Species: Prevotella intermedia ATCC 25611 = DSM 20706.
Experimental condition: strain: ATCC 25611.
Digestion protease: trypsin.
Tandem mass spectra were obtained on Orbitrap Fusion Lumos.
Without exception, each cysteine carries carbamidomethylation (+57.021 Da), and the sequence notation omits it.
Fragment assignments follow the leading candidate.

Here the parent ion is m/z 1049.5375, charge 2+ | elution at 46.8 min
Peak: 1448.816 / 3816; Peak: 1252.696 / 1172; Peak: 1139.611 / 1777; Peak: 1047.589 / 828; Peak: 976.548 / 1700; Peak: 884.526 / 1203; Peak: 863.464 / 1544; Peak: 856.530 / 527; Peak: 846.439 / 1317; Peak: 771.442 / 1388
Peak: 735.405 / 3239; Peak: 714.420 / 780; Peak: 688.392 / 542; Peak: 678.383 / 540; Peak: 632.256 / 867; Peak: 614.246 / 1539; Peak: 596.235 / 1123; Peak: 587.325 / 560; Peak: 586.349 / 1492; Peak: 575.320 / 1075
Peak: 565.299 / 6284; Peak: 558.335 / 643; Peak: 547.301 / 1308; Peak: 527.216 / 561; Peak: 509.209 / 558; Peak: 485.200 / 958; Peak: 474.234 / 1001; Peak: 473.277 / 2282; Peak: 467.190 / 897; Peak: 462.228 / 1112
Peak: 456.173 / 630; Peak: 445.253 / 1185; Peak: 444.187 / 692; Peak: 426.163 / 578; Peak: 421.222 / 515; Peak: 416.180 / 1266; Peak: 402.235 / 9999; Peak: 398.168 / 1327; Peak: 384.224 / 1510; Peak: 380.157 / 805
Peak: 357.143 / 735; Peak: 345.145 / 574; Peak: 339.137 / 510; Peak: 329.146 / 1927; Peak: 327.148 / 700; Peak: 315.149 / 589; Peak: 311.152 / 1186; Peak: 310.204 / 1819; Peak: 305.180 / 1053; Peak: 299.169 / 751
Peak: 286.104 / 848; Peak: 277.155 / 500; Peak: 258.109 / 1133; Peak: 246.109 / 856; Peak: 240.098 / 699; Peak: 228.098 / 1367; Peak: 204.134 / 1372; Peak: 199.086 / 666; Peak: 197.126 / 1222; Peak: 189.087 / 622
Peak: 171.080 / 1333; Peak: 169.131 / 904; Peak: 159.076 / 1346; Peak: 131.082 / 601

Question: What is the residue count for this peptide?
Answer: 20 amino acid residues.

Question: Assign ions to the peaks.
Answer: y2 +GK 204.134, y3 +T 305.180, y4 +P 402.235, y5 +Y 565.299, y6 +I 678.383, y7 +G 735.405, y8 +Q 863.464, y9 +I 976.548, y10 +Y 1139.611, y11 +L 1252.696, y13 +PV 1448.816, b2 +SA 159.076, b3 +S 246.109, y4-H2O 384.224, y8-NH3 846.439, b3-H2O 228.098, b4-H2O 329.146, b5-H2O 416.180, b7-H2O 632.256, a2 131.082, internal ST 189.087, internal LY 277.155, internal PVLY 473.277, internal PVLYIQ 714.420

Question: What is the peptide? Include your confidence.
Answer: SASTSSEPVLYIQGIYPTGK
Match probability: 0.99
Lower-ranked matches: none close

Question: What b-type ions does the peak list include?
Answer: b2 and b3.